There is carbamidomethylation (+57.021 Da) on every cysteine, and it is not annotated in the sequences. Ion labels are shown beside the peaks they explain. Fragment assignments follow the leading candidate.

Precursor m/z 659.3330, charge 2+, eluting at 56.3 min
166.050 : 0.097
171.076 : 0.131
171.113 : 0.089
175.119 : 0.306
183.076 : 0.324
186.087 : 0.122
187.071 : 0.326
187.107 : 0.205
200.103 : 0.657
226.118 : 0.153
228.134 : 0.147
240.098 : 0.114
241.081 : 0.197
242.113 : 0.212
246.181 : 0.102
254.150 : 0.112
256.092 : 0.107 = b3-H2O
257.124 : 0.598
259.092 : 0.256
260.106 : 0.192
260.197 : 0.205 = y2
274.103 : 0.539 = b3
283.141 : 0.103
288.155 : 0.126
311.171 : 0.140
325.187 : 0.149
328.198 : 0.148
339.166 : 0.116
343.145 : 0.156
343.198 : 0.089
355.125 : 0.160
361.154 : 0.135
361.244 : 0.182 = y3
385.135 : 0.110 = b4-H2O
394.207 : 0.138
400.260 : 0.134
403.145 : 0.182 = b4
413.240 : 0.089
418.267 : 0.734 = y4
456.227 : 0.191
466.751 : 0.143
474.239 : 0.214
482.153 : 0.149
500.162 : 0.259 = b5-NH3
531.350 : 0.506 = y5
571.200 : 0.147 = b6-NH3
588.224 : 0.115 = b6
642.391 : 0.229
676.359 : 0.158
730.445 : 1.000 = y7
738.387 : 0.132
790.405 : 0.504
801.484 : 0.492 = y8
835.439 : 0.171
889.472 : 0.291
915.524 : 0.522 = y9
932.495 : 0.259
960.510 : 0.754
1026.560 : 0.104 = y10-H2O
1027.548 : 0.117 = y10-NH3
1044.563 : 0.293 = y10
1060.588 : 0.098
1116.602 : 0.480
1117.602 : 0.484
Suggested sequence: SGEENAAQIGTLK [99%]
PTMs: none; Formula: C54H92N16O22; Precursor error: -4.4 ppm; Share of listed intensity explained: 35%; Backbone bonds with an ion: 8 of 12; Species: Ruegeria pomeroyi
Further peaks fit a co-eluting peptide: AQGVAVNSATLER (2+, m/z 658.35): y1 175.119, b2 200.103, b3 257.124, y6 676.359, y7 790.405, y8 889.472, y9 960.510, y11 1116.602

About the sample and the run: Species in the dataset: Alteromonas macleodii and Ruegeria pomeroyi DSS-3. The sample: strain: DSS-3; material: cells; medium: acetate. Protein cleavage by trypsin. Measurements were performed with Orbitrap Fusion as the instrument.